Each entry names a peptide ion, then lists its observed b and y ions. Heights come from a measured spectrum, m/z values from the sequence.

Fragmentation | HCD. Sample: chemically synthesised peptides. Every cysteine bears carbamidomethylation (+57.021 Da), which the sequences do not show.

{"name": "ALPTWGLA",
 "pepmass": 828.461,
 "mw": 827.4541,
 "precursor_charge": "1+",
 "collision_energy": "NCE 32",
 "productMz": [185.128,203.139,260.160,282.181,383.229,446.240,547.287,569.308,626.330,644.340,739.414],
 "rel": [6,13,3,5,8,36,6,3,39,100,5],
 "ann": ["b(2)","y(2)","y(3)","b(3)","b(4)","y(4)","y(5)","b(5)","b(6)","y(6)","b(7)"]}

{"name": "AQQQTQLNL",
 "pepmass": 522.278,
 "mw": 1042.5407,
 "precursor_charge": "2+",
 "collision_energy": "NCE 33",
 "productMz": [132.102,200.103,246.145,328.162,359.229,456.220,557.268,685.326,798.410],
 "rel": [62,95,100,67,17,61,57,68,31],
 "ann": ["y(1)","b(2)","y(2)","b(3)","y(3)","b(4)","b(5)","b(6)","b(7)"]}

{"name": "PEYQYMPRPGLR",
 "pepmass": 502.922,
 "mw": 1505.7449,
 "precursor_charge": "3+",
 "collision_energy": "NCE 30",
 "productMz": [175.119,227.103,348.219,390.166,413.739,442.277,495.271,518.225,559.300,640.832,695.431,705.353,989.535],
 "rel": [7,20,4,3,4,4,14,2,20,100,1,74,1],
 "ann": ["y(1)","b(2)","y(6)++","b(3)","y(7)++","y(4)","y(8)++","b(4)","y(9)++","y(10)++","y(6)","y(11)++","y(8)"]}

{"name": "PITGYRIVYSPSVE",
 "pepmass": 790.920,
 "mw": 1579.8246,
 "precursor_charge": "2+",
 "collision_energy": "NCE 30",
 "productMz": [148.060,211.144,247.129,312.192,334.161,369.213,401.235,431.214,450.769,518.246,532.300,575.816,624.343,667.859,681.309,688.378,717.393,801.462,900.530,1049.563,1063.594,1150.625,1212.626,1269.647,1334.710,1370.695,1433.779,1483.779],
 "rel": [26,43,53,14,6,3,4,100,8,24,14,30,11,25,3,9,2,9,38,4,53,95,3,12,35,45,5,4],
 "ann": ["y(1)","b(2)","y(2)","b(3)","y(3)","b(4)","b(7)++","y(4)","b(8)++","y(5)","b(9)++","b(10)++","b(11)++","b(12)++","y(6)","b(6)","b(13)++","b(7)","b(8)","y(9)","b(9)","b(10)","y(10)","y(11)","b(12)","y(12)","b(13)","y(13)"]}

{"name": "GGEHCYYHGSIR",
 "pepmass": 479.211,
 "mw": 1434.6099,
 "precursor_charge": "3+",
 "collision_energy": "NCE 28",
 "productMz": [115.050,175.119,244.093,285.161,288.203,366.693,375.235,381.152,432.257,448.225,502.688,528.240,531.198,541.182,569.315,574.714,596.769,661.291,704.246,732.379,867.309,895.442,1055.473],
 "rel": [5,9,2,39,3,6,9,10,100,7,15,41,4,6,39,5,36,3,15,7,19,5,5],
 "ann": ["b(2)","y(1)","b(3)","y(5)++","y(2)","y(6)++","y(3)","b(4)","y(4)","y(7)++","b(8)++","y(8)++","b(9)++","b(5)","y(5)","b(10)++","y(9)++","y(10)++","b(6)","y(6)","b(7)","y(7)","y(8)"]}

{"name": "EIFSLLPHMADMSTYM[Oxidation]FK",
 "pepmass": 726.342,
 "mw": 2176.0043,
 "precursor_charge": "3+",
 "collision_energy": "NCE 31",
 "productMz": [147.113,243.134,294.181,390.202,441.217,604.280,689.285,705.328,737.812,792.360,794.354,850.896,894.412,923.400,967.946,1038.427,1109.464,1240.505,1377.564,1474.616],
 "rel": [9,32,14,2,38,3,41,7,100,13,15,3,17,14,18,12,23,25,6,16],
 "ann": ["y(1)","b(2)","y(2)","b(3)","y(3)","y(4)","y(11)++","y(5)","y(12)++","y(6)","y(13)++","y(14)++","y(15)++","y(7)","y(16)++","y(8)","y(9)","y(10)","y(11)","y(12)"]}

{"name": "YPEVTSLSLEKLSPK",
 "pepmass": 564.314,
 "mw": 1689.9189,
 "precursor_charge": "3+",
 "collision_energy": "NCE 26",
 "productMz": [244.166,261.123,331.198,390.166,407.755,451.271,489.234,551.329,572.377,601.853,651.387,677.314,701.419,715.909,764.435,814.503,901.535],
 "rel": [16,21,11,11,5,11,5,16,11,42,42,5,16,95,100,5,16],
 "ann": ["y(2)","b(2)","y(3)","b(3)","y(7)++","y(8)++","b(4)","y(10)++","y(5)","y(11)++","y(12)++","b(6)","y(6)","y(13)++","y(14)++","y(7)","y(8)"]}